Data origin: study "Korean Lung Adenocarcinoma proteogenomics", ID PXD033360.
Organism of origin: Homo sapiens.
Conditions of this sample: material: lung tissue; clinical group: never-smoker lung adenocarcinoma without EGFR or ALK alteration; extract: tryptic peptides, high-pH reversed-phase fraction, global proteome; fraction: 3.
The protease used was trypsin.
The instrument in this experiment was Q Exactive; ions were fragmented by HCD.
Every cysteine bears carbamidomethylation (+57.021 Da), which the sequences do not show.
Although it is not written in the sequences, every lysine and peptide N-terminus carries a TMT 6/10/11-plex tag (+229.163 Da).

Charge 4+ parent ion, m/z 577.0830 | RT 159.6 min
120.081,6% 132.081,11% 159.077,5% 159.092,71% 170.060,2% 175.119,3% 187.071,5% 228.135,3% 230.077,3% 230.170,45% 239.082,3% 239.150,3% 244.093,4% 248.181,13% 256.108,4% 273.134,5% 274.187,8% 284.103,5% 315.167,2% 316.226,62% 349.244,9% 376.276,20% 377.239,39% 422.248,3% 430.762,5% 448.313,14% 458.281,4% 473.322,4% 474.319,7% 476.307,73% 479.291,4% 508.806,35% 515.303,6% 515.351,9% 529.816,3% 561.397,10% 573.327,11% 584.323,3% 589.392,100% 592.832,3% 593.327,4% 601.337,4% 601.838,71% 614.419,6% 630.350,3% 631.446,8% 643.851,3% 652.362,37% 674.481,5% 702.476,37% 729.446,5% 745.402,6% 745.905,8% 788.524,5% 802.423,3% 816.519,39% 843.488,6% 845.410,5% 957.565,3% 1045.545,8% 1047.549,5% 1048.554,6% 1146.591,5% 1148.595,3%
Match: FVLINWTGEGVNDVRK (confident)
Modified residues: only the fixed ones | Elemental formula: C100[13C]8H171N25[15N]2O28 | Precursor error: +1.4 ppm | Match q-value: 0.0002 | Protein match: Drebrin-like protein (DBNL, Q9UJU6) | Residues: 79-94 | Species: Homo sapiens | Observed mass: 2304.303 Da | Order not shown by the fragments: G10-V11, N12-D13, V14-R15
Interpreted peaks: Imm-F at 120.081, internal TG at 159.077, Imm-W at 159.092, internal GE at 187.071, internal IN at 228.135, internal ND at 230.077, cleaved tag at 230.170, internal GEG at 244.093, y3++ at 316.226, a1 at 349.244, y1 at 376.276, b1 at 377.239, y5-NH3++ at 422.248, y5++ at 430.762, a2 at 448.313, b2 at 476.307, y7++ at 508.806, y2-NH3 at 515.351, a3 at 561.397, y8++ at 573.327, b3 at 589.392, y9-H2O++ at 592.832, y9-NH3++ at 593.327, y9++ at 601.838, y3-NH3 at 614.419, y3 at 631.446, y10-NH3++ at 643.851, y10++ at 652.362, a4 at 674.481, b4 at 702.476, y4-NH3 at 729.446, y11++ at 745.402, y11++ iso1 at 745.905, a5 at 788.524, y12++ at 802.423, b5 at 816.519, y5-NH3 at 843.488